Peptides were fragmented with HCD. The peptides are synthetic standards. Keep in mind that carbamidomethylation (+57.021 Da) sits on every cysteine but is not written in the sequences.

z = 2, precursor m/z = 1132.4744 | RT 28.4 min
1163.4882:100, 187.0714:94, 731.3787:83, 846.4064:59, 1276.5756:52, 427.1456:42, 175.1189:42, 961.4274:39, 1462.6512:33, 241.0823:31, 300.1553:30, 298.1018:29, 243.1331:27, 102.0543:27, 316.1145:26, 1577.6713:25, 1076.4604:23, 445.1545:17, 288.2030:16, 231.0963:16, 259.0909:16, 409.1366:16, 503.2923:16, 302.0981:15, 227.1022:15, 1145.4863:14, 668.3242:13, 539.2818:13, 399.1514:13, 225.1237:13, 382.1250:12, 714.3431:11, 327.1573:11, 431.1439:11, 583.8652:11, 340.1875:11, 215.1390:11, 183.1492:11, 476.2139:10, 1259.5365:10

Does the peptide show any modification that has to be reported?
No modification to report.

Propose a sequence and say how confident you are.
EEGELEDGEISDDDNNSQIR
Assignment confidence: 0.99

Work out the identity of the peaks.
102.0543 (a1), 175.1189 (y1), 187.0714 (int EG), 215.1390 (int EL-CO), 225.1237 (int EL-H2O), 231.0963 (a2), 241.0823 (b2-H2O), 243.1331 (int EL), 259.0909 (b2), 288.2030 (y2), 298.1018 (b3-H2O), 300.1553 (int GEL), 302.0981 (int EDG), 316.1145 (b3), 427.1456 (b4-H2O), 431.1439 (int EDGE), 445.1545 (b4), 503.2923 (y4), 714.3431 (y6-NH3), 731.3787 (y6), 846.4064 (y7), 961.4274 (y8), 1076.4604 (y9), 1145.4863 (y10-H2O), 1163.4882 (y10), 1259.5365 (y11-NH3), 1276.5756 (y11), 1462.6512 (y13), 1577.6713 (y14)

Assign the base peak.
The identity of the m/z 1163.4882 peak is y10: the last 10 residues (SDDDNNSQIR), charge 1+.